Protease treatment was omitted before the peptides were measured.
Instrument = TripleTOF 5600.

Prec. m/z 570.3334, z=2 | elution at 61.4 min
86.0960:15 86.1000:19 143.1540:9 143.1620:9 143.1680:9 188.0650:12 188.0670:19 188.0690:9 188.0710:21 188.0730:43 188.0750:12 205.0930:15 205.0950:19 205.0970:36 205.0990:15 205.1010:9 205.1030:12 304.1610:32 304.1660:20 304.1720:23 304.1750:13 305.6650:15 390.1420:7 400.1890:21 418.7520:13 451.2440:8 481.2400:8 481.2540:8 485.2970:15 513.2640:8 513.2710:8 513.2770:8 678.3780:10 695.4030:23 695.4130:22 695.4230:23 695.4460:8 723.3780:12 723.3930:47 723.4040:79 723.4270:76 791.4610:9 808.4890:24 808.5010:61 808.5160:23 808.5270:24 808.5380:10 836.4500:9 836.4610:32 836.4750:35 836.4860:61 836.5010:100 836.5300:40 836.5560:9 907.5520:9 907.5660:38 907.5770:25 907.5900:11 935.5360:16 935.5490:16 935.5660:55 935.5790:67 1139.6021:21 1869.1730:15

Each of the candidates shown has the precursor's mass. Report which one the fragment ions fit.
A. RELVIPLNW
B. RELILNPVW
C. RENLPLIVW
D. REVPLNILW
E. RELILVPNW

C, i.e. RENLPLIVW. The b and y ions that match come to 2 for A, 5 for B, 9 for C, 2 for D and 2 for E.

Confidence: 99%
Marked peaks: {"y_1": 205.0970, "y_2": 304.1660, "b_3": 400.1890, "b_4": 513.2770, "b_5 2+": 305.6650, "b_6": 723.4040, "b_7": 836.5010, "b_7 2+": 418.7520, "b_8": 935.5660, "a_6": 695.4230, "a_7": 808.5010, "a_8": 907.5660, "Imm-L/I": 86.0960}